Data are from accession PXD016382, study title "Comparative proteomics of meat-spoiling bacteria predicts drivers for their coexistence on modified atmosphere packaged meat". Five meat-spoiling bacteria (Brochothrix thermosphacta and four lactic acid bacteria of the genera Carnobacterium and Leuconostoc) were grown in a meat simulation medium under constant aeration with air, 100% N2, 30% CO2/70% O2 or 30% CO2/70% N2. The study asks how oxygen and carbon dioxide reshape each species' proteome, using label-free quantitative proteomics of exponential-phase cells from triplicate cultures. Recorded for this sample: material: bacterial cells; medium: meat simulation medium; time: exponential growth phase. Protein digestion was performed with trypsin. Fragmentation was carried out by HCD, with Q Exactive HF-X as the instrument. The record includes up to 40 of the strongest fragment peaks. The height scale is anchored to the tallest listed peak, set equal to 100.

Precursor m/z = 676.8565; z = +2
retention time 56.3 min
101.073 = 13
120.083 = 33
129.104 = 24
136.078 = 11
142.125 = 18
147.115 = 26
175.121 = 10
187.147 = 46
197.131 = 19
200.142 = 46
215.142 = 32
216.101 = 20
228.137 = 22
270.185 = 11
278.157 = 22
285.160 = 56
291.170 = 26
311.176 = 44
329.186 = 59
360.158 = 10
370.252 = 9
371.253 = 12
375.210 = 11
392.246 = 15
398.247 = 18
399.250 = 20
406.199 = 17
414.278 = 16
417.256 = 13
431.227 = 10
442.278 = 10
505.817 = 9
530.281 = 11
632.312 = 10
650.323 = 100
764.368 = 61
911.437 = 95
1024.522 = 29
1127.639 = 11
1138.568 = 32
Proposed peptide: LTNLFNPFDGSK - almost certain, 99%
Formula: C62H93N15O19; Precursor mass error: +15.7 ppm; Explained intensity: 72%; Backbone bonds with an ion: 8 of 11
Ion assignments: {"650.323": "y6", "911.437": "y8", "764.368": "y7", "329.186": "b3", "187.147": "a2", "200.142": "int. NL-CO", "311.176": "b3-H2O", "120.083": "immonium F", "215.142": "b2", "1138.568": "y10", "1024.522": "y9", "147.115": "y1", "291.170": "y3", "129.104": "y1-H2O", "228.137": "int. NL", "216.101": "int. TN", "197.131": "b2-H2O", "406.199": "y4", "375.210": "int. NLF", "632.312": "y6-H2O", "360.158": "int. PFD"}